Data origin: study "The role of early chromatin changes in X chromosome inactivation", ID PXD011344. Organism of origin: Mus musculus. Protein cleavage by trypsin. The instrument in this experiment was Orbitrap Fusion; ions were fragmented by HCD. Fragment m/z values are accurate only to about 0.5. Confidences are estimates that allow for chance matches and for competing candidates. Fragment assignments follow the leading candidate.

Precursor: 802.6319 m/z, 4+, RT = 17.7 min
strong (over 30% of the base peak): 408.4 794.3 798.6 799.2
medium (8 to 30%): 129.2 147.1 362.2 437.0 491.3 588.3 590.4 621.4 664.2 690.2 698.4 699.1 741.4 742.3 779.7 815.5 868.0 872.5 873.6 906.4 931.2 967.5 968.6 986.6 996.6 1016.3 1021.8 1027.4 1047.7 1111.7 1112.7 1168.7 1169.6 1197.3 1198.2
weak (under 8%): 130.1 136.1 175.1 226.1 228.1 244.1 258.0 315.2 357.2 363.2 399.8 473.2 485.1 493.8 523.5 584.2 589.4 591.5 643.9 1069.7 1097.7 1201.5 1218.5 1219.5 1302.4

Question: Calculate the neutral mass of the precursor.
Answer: The value is 3206.498 Da, the product of (m/z − 1.00728) and 4.

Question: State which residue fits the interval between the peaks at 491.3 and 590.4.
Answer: The difference is 99.1, which corresponds to valine (V), residue mass 99.1.

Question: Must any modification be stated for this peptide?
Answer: Negative.

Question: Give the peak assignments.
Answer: 147.1 y(1) +K, 362.2 y(3) +SQ, 491.3 y(4) +E, 590.4 y(5) +V, 815.5 y(7) +PQ, 408.4 y(7)^2, 872.5 y(8) +G, 437.0 y(8)^2, 986.6 y(9) +N, 493.8 y(9)^2, 1218.5 y(11) +CE, 1027.4 y(26)^3, 588.3 b(14)^3, 931.2 b(15)^2 +V, 664.2 b(16)^3 +E, 698.4 b(17)^3 +C, 1111.7 b(18)^2 +E, 741.4 b(18)^3, 1168.7 b(19)^2 +N, 779.7 b(19)^3, 1197.3 b(20)^2 +G, 129.2 y(1)-H2O, 473.2 y(4)-H2O, 1097.7 y(10)-H2O, 1201.5 y(11)-NH3, 226.1 b(2)-NH3, 136.1 imm Y, 363.2 y(3) M+1, 591.5 y(5) M+1

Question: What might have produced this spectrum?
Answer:
#1 KNLEFYHEDVRKSDVECENGPQVESQK 0.99

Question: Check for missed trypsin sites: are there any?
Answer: 3, on the C-terminal side of K1, R11 and K12.